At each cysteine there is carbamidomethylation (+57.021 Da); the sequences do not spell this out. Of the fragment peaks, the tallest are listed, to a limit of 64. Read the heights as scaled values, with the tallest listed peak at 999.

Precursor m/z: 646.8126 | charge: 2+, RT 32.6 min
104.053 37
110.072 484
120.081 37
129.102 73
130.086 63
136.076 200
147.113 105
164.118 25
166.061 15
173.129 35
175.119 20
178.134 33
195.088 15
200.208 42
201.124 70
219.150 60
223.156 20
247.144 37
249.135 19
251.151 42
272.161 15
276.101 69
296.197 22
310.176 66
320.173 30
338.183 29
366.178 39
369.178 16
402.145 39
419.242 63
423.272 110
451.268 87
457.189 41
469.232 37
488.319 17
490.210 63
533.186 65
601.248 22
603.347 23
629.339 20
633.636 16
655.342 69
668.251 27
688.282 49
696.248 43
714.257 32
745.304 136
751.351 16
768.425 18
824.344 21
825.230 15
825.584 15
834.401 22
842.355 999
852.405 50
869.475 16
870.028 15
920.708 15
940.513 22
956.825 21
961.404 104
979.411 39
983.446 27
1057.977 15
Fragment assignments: y1 (147.11), y2 (310.18), y4 (601.25), y5 (688.28), y6 (745.30), y7 (842.36), y8 (979.41), y8²⁺ (490.21), b2 (201.12), b4 (451.27), b8 (852.41), b9 (983.45), y1-H2O (129.10), y1-NH3 (130.09), y7-H2O (824.34), y8-H2O (961.40), b3-H2O (296.20), b8-H2O (834.40), a2 (173.13), a4 (423.27), internal-IH-CO (223.16), internal-IH (251.15), internal-SIH-H2O (320.17), internal-SIH (338.18), internal-PGSC (402.15), internal-PGSCM (533.19), internal-PGSCMY (696.25), imm(M) (104.05), imm(H) (110.07), imm(Y) (136.08)
Interpretation: ISIHPGSCMYK
Confidence: 0.99
Mods: only the fixed ones | Calculated monoisotopic mass: 1291.6053 Da | Precursor mass error: +4.1 ppm | Explained intensity: 77%

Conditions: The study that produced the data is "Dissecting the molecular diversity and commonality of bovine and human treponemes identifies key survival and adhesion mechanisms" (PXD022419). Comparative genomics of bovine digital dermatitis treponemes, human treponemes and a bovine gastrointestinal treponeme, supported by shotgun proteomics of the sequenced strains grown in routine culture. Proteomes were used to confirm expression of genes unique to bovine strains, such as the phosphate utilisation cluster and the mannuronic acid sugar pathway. Sample details: organism: Treponema phagedenis; material: cell pellet. Peptides were generated by digestion with trypsin. Note that the instrument was Q Exactive.